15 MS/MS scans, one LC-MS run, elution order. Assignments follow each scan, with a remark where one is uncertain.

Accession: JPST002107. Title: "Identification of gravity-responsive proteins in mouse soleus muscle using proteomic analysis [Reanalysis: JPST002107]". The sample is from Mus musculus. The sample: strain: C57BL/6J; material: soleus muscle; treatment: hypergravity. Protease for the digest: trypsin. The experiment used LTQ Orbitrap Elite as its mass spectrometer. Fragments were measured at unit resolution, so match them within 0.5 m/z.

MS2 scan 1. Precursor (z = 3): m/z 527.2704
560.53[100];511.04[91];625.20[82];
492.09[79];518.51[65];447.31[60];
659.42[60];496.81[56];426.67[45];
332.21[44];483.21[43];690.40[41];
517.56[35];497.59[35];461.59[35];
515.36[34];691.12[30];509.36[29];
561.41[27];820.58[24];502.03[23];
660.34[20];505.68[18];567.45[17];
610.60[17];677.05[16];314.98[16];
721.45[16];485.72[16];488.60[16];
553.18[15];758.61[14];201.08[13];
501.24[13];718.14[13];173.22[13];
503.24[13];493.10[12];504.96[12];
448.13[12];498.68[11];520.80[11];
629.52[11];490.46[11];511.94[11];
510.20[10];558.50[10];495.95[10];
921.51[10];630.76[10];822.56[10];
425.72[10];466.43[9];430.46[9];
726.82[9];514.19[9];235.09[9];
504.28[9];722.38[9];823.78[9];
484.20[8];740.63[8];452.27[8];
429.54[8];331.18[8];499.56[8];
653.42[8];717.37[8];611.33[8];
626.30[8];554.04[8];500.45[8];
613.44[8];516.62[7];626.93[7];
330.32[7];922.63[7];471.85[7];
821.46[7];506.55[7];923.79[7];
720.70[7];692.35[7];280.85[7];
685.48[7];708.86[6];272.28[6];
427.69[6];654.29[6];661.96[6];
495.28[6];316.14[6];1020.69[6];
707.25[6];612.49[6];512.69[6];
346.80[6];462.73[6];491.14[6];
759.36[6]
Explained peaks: 332.21 is y3+, 447.31 is y4+, 560.53 is y5+, 280.85 is y5++, 659.42 is y6+, 330.32 is y6++, 822.56 is y7+, 690.40 is y12++, 201.08 is b2+, 514.19 is b5+, 629.52 is b6+, 758.61 is b7+, 921.51 is b8+, 461.59 is b8++, 1020.69 is b9+, 511.04 is b9++, 567.45 is b10++, 625.20 is b11++, 653.42 is b12++, 717.37 is b13++, 611.33 is b6-H2O+, 558.50 is b10-H2O++, 173.22 is a2+, 448.13 is y4+ iso1, 561.41 is y5+ iso1, 660.34 is y6+ iso1, 922.63 is b8+ iso1
Candidate sequences:
* AEKKGDEYVIN[Deamidated]GQK (confidence 99%)
Error: +0.3 ppm | Measured neutral mass: 1578.789 Da

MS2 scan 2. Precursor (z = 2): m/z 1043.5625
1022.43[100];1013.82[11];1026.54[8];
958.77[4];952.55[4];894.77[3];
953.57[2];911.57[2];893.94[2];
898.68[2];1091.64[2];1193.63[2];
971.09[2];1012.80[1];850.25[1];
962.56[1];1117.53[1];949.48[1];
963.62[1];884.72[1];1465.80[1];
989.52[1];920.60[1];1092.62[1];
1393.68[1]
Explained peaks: 952.55 is y9+, 893.94 is y17++, 953.57 is y9+ iso1
Candidate sequences:
* K[Carbamyl]KGQHAAEIQPLAQSHATK (confidence 30%)
* [Carbamyl]-KKGQHAAEIQPLAQSHATK (confidence 5%)
* none of these (confidence 65%)
Positional isomers that this scan does not fully resolve.
Measured neutral mass: 2085.110 Da

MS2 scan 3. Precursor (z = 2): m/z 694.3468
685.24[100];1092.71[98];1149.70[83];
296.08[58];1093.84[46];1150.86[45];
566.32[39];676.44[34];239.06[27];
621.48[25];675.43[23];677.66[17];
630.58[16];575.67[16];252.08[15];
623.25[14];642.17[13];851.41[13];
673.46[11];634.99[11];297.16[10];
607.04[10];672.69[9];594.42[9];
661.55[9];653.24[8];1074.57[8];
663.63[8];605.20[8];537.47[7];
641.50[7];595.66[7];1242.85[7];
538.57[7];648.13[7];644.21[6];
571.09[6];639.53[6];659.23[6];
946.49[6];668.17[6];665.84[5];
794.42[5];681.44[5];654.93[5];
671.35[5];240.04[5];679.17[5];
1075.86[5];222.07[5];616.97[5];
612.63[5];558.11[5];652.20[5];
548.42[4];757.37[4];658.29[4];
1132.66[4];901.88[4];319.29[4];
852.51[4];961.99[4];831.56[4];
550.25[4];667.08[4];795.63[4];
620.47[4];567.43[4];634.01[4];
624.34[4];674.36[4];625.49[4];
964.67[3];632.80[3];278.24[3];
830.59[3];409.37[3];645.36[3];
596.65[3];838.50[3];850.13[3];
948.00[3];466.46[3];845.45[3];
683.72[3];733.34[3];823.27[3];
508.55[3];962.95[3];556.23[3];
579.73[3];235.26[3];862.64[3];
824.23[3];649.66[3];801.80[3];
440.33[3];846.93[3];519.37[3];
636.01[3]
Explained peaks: 409.37 is y3+, 537.47 is y4+, 1149.70 is y9+, 575.67 is y9++, 239.06 is b2+, 623.25 is b5+, 851.41 is b7+, 621.48 is b10++, 519.37 is y4-H2O+, 566.32 is y9-H2O++, 634.99 is y10-H2O++, 605.20 is b5-H2O+, 685.24 is parent-H2O++, 624.34 is b5+ iso1, 852.51 is b7+ iso1, 1150.86 is y9+ iso1
Candidate sequences:
* THPE[Carbamidomethyl]TLDKFDK (confidence 35%)
* THPETLD[Carbamidomethyl]KFDK (confidence 10%)
* TH[Carbamidomethyl]PETLDKFDK (confidence 5%)
* none of these (confidence 50%)
Positional isomers that this scan does not fully resolve.
Measured neutral mass: 1386.679 Da

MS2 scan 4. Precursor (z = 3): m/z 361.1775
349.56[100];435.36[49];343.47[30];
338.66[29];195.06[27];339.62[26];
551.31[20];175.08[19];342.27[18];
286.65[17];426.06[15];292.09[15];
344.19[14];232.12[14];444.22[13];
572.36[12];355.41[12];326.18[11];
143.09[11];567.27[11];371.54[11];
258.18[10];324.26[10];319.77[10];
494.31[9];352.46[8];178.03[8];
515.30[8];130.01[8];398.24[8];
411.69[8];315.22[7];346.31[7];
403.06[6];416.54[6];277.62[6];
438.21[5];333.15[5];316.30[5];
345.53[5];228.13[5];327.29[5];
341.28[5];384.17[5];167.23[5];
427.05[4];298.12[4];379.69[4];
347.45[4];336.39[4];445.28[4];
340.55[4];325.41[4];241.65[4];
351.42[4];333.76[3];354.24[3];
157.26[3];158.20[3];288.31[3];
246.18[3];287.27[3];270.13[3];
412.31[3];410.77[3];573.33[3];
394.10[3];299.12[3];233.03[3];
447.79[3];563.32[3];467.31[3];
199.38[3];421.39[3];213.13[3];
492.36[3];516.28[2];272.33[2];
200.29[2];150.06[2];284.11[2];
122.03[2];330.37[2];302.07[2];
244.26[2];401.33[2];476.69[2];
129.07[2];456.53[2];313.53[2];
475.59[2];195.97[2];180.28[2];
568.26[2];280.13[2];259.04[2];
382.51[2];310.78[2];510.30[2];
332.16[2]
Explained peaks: 175.08 is y1+, 232.12 is y2+, 315.22 is y3+, 515.30 is y5+, 258.18 is y5++, 572.36 is y6+, 286.65 is y6++, 444.22 is y8++, 195.06 is b2+, 324.26 is b3+, 567.27 is b5+, 435.36 is y8-H2O++, 355.41 is parent-H2O+++, 516.28 is y5+ iso1, 568.26 is b5+ iso1, 573.33 is y6+ iso1
Candidate sequences:
* GHEWGVTT[Dehydrated]GR (confidence 55%)
* GHEWGVT[Dehydrated]TGR (confidence 35%)
Positional isomers that this scan does not fully resolve.
Measured neutral mass: 1080.511 Da

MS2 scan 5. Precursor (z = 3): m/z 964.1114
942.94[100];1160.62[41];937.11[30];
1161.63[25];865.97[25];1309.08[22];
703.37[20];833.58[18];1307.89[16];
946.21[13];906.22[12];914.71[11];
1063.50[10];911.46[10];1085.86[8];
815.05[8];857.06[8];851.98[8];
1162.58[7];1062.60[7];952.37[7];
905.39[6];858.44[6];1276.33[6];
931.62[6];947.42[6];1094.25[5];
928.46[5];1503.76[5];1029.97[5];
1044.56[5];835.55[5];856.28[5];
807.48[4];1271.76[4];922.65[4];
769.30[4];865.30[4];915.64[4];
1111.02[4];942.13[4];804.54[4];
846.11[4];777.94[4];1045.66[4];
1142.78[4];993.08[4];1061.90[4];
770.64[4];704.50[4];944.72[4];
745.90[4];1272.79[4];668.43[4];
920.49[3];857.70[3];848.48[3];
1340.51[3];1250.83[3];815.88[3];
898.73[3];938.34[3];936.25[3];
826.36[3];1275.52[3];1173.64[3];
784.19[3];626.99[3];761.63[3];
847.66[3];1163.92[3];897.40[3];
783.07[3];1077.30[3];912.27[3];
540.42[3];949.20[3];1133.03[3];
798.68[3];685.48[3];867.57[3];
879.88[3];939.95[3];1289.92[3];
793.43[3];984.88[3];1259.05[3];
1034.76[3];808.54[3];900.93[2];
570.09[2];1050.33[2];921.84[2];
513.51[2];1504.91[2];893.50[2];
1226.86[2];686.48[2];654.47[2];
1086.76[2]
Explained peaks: 703.37 is y7+, 1063.50 is y11+, 1503.76 is y15+, 946.21 is b8+, 914.71 is b16++, 1307.89 is b25++, 865.97 is y17++ or b15++, 1160.62 is y12+ or b10+, 704.50 is y7+ iso1, 1504.91 is y15+ iso1
Candidate sequences:
* MEEGGRDK[Carbamyl]TP[Oxidation]VQSQQPSATTPSGADEK (confidence 30%)
* M[Oxidation]EEGGRDK[Carbamyl]TPVQSQQPSATTPSGADEK (confidence 30%)
* [Carbamyl]-M[Oxidation]EEGGRDKTPVQSQQPSATTPSGADEK (confidence 15%)
* none of these (confidence 25%)
Positional isomers that this scan does not fully resolve.
Measured neutral mass: 2889.312 Da

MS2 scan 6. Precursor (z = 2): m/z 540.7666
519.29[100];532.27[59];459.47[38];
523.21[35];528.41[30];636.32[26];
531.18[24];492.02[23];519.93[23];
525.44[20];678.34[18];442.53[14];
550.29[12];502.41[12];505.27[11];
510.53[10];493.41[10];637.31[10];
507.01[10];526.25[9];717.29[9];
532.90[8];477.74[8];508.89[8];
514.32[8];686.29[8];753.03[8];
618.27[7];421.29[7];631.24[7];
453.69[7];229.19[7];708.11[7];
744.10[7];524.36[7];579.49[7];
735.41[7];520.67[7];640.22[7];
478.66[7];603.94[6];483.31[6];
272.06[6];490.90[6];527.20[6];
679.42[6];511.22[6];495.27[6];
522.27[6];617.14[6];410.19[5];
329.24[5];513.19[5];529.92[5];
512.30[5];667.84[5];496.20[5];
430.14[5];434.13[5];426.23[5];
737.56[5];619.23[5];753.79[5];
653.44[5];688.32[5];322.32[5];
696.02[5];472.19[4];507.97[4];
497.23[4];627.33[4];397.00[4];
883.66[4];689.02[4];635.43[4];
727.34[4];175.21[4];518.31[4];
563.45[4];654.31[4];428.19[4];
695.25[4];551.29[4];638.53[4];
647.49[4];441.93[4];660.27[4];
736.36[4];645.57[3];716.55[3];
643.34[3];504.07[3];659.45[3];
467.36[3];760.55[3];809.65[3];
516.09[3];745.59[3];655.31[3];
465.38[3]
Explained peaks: 175.21 is y1+, 421.29 is y3+, 550.29 is y4+, 678.34 is y5+, 272.06 is b3+, 531.18 is b5+, 513.19 is b5-H2O+, 551.29 is y4+ iso1, 679.42 is y5+ iso1
Candidate sequences:
* [Carbamyl]-GGNMKEVFR (confidence 55%)
* none of these (confidence 45%)
Measured neutral mass: 1079.519 Da

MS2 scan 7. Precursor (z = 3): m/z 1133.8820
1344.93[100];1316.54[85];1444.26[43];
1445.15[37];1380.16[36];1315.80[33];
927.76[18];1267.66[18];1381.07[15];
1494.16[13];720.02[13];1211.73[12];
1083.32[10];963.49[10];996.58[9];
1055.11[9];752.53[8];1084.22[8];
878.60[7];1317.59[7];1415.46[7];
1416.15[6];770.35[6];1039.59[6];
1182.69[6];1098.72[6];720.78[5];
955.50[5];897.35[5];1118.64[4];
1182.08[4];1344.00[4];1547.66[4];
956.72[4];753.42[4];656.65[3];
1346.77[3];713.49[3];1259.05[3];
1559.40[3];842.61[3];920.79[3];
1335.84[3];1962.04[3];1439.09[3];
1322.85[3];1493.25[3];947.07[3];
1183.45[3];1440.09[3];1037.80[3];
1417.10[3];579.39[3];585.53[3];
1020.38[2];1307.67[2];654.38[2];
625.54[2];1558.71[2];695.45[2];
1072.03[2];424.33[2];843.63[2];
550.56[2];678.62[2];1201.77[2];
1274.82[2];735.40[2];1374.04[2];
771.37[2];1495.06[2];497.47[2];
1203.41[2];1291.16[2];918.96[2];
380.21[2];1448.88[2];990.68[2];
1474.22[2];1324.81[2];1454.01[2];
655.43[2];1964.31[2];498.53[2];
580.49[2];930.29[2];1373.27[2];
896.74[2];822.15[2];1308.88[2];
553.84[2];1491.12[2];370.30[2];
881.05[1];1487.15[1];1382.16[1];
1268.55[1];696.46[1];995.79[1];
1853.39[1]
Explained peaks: 842.61 is y9+, 1098.72 is y12+, 720.02 is y16++, 878.60 is y19++, 955.50 is y21++, 1083.32 is y24++, 1182.08 is y26++, 1315.80 is y29++, 1380.16 is y31++, 1415.46 is y32++, 1493.25 is y34++, 713.49 is b9+, 770.35 is b10+, 1547.66 is b19+, 1962.04 is b23+, 1307.67 is y15-H2O+, 963.49 is b12-NH3+, 1020.38 is b13-NH3+, 771.37 is b10+ iso1, 843.63 is y9+ iso1
Candidate sequences:
* GNDGAVGAAGPP[Oxidation]GPTGPTGPP[Oxidation]GFP[Oxidation]GAVGAKGEAGPQGAR (confidence 30%)
* GNDGAVGAAGP[Oxidation]PGPTGPTGPP[Oxidation]GFP[Oxidation]GAVGAKGEAGPQGAR (confidence 5%)
* none of these (confidence 65%)
Positional isomers that this scan does not fully resolve.
Measured neutral mass: 3398.624 Da

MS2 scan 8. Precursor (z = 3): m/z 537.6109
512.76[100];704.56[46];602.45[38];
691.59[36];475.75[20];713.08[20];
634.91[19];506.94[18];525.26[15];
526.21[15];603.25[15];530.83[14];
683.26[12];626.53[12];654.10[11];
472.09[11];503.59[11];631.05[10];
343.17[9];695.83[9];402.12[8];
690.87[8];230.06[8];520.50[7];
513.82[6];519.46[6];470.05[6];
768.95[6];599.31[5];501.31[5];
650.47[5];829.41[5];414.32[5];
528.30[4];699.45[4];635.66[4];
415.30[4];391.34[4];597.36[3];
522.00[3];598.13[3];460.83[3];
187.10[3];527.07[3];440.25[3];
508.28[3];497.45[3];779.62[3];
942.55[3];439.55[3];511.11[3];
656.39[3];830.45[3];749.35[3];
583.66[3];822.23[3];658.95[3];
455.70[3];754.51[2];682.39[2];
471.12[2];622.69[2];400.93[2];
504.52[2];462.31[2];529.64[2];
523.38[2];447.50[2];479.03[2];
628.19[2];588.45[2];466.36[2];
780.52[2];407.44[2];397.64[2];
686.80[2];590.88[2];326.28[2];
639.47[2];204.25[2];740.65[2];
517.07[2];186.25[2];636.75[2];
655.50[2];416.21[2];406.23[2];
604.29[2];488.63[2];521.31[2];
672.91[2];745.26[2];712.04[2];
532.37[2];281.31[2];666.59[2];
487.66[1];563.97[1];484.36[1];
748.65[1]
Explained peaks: 599.31 is y10++, 634.91 is y11++, 691.59 is y12++, 230.06 is b2+, 343.17 is b3+, 414.32 is b4+, 602.45 is b10++, 402.12 is b10+++, 631.05 is b11++, 704.56 is b12++, 512.76 is b13+++, 695.83 is b12-NH3++ or b12-H2O++
Candidate sequences:
* NDIAAK[Carbamidomethyl]YKELGFQG (confidence 55%)
* NDIAAKYK[Carbamidomethyl]ELGFQG (confidence 25%)
* NDIAAKYKE[Carbamidomethyl]LGFQG (confidence 10%)
Positional isomers that this scan does not fully resolve.
Measured neutral mass: 1609.811 Da

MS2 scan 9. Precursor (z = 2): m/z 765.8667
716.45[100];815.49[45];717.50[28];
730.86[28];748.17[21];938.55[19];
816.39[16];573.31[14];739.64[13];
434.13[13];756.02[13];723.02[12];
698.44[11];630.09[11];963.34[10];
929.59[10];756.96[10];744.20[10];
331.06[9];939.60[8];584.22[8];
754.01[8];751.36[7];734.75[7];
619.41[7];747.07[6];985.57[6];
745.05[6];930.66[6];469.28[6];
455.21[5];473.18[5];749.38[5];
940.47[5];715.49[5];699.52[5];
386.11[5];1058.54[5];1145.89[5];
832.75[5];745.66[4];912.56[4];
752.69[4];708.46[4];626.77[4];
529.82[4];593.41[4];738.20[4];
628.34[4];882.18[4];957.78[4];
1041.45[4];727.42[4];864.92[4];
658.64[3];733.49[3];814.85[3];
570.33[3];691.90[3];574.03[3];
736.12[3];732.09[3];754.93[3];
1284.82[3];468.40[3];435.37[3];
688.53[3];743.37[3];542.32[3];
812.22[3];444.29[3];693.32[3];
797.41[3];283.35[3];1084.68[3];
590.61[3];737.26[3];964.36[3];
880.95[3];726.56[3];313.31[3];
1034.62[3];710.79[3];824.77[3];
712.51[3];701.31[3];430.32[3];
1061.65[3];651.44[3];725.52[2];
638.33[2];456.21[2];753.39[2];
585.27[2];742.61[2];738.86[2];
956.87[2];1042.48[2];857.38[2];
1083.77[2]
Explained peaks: none
Candidate sequences: unknown
Measured neutral mass: 1529.719 Da

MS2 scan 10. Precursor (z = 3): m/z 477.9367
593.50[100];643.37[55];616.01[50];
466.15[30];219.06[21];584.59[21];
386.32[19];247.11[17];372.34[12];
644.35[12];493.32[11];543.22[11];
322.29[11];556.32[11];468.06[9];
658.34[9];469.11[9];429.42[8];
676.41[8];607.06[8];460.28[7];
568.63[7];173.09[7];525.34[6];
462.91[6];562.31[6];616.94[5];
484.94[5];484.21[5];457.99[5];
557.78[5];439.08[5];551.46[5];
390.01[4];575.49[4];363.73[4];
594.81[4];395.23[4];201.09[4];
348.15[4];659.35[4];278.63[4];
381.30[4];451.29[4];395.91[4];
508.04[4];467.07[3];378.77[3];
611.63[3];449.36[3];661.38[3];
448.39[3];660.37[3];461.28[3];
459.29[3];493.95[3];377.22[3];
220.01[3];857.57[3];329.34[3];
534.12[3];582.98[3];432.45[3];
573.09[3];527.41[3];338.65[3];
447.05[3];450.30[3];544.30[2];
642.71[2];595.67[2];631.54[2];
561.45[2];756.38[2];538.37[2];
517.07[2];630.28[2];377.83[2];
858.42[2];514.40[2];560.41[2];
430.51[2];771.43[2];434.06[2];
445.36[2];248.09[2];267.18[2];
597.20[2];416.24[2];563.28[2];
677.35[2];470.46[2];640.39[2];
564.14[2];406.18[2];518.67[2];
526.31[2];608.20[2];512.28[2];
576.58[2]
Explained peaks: 556.32 is y6+, 643.37 is y7+, 322.29 is y7++, 756.38 is y8+, 857.57 is y9+, 429.42 is y9++, 493.32 is y10++, 543.22 is y11++, 593.50 is y12++, 247.11 is b2+, 348.15 is b3+, 676.41 is b6+, 584.59 is y12-H2O++, 658.34 is b6-H2O+, 386.32 is b7-H2O++, 219.06 is a2+, 644.35 is y7+ iso1, 677.35 is b6+ iso1
Candidate sequences:
* FVTVQTISGT[Dehydrated]GALR (confidence 85%)
* none of these (confidence 15%)
Error: +0.1 ppm | Measured neutral mass: 1430.788 Da

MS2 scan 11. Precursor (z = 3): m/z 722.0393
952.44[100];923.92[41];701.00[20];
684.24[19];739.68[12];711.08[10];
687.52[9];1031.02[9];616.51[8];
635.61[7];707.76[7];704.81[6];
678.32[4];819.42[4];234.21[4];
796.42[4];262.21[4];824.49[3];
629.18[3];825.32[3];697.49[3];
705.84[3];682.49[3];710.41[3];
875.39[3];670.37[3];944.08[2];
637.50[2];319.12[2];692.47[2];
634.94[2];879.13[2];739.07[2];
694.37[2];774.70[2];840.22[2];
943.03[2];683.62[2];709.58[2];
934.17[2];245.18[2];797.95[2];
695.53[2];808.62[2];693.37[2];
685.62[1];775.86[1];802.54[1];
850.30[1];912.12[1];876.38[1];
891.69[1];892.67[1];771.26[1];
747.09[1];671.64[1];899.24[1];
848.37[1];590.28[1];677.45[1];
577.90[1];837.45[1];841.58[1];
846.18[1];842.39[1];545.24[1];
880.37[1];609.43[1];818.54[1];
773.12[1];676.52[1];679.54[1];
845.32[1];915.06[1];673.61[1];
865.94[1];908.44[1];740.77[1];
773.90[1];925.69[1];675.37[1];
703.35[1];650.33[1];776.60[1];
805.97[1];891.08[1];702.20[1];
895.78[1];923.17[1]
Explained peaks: 637.50 is y11++, 711.08 is y12++, 739.68 is y13++, 824.49 is y15++, 923.92 is y17++, 952.44 is y18++, 684.24 is y19+++, 262.21 is b2+, 319.12 is b3+, 687.52 is b7+, 670.37 is b7-NH3+, 234.21 is a2+
Candidate sequences:
* NFGPTGIGFGGLTQQVEK[Carbamidomethyl]KE (confidence 10%)
* NFGPTGIGFGGLTQQVEKK[Carbamidomethyl]E (confidence 10%)
* NFGPTGIGFGGLTQQVE[Carbamidomethyl]KKE (confidence 10%)
* NFGPTGIGFGGLTQQVEKKE[Carbamidomethyl] (confidence 5%)
* none of these (confidence 65%)
Positional isomers that this scan does not fully resolve.
Measured neutral mass: 2163.096 Da

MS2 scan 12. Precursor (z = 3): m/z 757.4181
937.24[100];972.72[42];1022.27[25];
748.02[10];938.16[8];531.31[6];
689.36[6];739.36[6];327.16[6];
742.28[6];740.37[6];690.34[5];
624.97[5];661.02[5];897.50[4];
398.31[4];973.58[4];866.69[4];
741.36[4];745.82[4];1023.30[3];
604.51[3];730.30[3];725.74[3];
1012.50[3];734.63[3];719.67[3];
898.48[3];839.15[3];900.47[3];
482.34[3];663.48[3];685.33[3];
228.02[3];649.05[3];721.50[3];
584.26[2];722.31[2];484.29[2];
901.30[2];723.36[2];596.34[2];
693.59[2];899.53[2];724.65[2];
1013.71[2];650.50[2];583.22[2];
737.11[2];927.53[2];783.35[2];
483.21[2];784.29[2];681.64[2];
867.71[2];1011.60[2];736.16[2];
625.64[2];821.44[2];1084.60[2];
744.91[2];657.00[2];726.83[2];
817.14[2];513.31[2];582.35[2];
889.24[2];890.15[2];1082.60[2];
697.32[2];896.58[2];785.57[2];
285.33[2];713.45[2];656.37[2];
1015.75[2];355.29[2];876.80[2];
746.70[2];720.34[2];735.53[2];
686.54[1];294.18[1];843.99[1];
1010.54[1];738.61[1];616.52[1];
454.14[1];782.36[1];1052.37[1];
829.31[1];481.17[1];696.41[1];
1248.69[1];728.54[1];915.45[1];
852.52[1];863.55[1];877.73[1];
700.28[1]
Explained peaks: 839.15 is y14++, 937.24 is y16++, 972.72 is y17++, 1022.27 is y18++, 228.02 is b2+, 327.16 is b3+, 398.31 is b4+
Candidate sequences:
* LNVAPVSDIIE[Carbamidomethyl]IKSPDTFVR (confidence 35%)
* LNVAPVSD[Carbamidomethyl]IIEIKSPDTFVR (confidence 30%)
* LNVAPVSDIIEIK[Carbamidomethyl]SPDTFVR (confidence 15%)
* none of these (confidence 20%)
Positional isomers that this scan does not fully resolve.
Measured neutral mass: 2269.232 Da

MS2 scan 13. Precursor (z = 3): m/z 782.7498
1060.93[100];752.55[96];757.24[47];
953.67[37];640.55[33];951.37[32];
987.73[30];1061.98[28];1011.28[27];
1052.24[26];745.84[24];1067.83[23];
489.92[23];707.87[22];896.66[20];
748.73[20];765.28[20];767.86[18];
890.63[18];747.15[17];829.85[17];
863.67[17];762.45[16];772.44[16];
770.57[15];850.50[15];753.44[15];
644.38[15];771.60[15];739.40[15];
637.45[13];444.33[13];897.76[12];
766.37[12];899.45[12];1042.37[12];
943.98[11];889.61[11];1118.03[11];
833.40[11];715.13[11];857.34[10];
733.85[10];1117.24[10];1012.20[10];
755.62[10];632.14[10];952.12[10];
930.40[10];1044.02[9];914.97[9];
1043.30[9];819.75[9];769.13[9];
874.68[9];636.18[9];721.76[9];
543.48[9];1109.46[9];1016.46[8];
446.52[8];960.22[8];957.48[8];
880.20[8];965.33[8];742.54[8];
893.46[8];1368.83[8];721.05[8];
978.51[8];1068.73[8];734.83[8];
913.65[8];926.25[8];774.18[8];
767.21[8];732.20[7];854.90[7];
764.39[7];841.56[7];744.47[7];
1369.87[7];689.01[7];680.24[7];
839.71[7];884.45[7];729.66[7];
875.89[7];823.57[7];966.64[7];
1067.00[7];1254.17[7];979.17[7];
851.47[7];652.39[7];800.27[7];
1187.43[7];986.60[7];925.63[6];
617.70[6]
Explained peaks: none
Candidate sequences: unidentified
Measured neutral mass: 2345.228 Da

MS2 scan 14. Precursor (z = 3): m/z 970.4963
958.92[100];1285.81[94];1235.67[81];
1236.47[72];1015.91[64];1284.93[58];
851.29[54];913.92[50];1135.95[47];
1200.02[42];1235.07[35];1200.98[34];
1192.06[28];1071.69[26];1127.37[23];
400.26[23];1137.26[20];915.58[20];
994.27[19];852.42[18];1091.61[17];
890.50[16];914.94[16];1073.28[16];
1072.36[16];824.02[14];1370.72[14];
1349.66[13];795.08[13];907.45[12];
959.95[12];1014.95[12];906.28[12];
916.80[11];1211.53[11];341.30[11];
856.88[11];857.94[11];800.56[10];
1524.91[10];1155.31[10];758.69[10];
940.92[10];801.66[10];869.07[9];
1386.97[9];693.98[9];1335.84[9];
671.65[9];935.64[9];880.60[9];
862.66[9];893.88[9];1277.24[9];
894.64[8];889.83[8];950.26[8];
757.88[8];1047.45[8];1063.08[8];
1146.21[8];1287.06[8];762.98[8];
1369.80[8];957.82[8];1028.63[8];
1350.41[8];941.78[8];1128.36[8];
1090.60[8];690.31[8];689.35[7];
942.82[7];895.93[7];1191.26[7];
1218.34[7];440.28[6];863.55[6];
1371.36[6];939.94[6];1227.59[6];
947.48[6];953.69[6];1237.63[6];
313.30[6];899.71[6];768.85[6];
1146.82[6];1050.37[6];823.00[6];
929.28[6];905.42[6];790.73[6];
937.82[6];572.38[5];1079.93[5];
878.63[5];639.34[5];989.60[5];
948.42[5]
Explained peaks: 400.26 is y3+, 572.38 is y5+, 1028.63 is y9+, 851.29 is y14++, 915.58 is y15++, 958.92 is y16++, 1015.91 is y17++, 1072.36 is y18++, 1135.95 is y19++, 1200.02 is y20++, 1235.67 is y21++, 1284.93 is y22++, 890.50 is y23+++, 913.92 is y24+++, 341.30 is b4+, 440.28 is b5+, 639.34 is b7+, 880.60 is b9+, 800.56 is y7+ or y20+++
Candidate sequences:
* AVAVVAQQLLSQ[Deamidated]GEHYWEVEVGDKPR (confidence 60%)
* AVAVVAQQ[Deamidated]LLSQGEHYWEVEVGDKPR (confidence 20%)
* none of these (confidence 20%)
Positional isomers that this scan does not fully resolve.
Measured neutral mass: 2908.467 Da

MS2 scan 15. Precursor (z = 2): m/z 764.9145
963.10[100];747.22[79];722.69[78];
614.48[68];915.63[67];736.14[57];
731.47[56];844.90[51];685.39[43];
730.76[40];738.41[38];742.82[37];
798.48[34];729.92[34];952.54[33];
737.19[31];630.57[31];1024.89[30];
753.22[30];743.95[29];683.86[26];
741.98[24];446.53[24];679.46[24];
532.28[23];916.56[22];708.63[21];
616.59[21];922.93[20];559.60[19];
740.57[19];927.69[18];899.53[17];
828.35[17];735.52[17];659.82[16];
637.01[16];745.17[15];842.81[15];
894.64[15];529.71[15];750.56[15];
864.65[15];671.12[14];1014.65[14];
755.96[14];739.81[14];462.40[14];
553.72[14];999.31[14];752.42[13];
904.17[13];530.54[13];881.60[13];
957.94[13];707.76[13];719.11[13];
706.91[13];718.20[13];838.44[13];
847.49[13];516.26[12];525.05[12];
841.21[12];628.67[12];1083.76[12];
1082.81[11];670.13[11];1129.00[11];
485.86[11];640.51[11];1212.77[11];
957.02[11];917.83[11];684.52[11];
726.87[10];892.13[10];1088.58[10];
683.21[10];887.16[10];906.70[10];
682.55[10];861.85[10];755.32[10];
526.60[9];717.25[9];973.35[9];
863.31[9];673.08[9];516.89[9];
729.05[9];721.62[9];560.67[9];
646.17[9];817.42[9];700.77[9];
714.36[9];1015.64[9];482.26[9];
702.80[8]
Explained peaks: 446.53 is y4+, 559.60 is y5+, 630.57 is y6+, 731.47 is y7+, 844.90 is y8+, 915.63 is y9+, 1014.65 is y10+, 614.48 is b5+, 685.39 is b6+, 798.48 is b7+, 899.53 is b8+, 1083.76 is b10+, 1212.77 is b11+, 881.60 is b8-H2O+, 952.54 is b9-H2O+, 755.96 is parent-H2O++, 560.67 is y5+ iso1, 916.56 is y9+ iso1, 1015.64 is y10+ iso1
Candidate sequences:
* [Carbamyl]-EVENVAITALEGLK (confidence 80%)
* none of these (confidence 20%)
Measured neutral mass: 1527.814 Da